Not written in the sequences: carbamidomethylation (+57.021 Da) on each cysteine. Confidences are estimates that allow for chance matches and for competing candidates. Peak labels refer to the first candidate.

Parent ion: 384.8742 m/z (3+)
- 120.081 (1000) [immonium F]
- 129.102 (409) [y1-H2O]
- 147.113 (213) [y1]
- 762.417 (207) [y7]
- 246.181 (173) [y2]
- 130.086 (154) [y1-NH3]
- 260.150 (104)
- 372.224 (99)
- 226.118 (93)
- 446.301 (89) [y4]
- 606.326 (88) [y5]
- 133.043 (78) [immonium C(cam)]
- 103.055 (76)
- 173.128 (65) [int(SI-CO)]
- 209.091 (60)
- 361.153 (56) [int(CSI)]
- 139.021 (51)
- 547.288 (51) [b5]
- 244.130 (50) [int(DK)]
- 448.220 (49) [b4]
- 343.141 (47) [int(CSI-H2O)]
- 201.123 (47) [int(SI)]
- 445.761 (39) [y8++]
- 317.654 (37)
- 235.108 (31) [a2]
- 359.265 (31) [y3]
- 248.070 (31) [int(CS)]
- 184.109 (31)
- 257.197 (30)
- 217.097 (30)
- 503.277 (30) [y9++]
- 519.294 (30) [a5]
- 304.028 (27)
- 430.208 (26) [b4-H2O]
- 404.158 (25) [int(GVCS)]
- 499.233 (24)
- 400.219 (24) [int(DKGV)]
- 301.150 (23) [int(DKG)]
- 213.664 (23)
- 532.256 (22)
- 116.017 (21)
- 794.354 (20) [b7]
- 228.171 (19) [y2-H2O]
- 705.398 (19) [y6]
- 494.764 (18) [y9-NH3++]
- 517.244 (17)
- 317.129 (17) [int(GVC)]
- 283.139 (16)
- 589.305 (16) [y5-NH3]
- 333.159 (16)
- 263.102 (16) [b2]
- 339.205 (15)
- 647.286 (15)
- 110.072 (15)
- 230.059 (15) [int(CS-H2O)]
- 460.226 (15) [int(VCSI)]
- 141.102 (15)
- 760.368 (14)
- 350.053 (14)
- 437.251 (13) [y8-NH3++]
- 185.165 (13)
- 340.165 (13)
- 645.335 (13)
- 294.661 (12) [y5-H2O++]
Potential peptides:
  FDKGVCSIVK, probability 0.99
Modified residues: only the fixed ones
Monoisotopic mass: 1151.6009 Da
Source protein: Uridylate kinase (pyrH, A0AAI8QGE7)
Protein positions: 227-236
Taxon: Helicobacter cinaedi
Neutral mass: 1151.601 Da

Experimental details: The sample was taken from Helicobacter cinaedi CCUG 18818 = ATCC BAA-847. Experimental condition: strain: ATCC BAA-847. The proteins were cleaved with trypsin. Instrument | Q Exactive HF.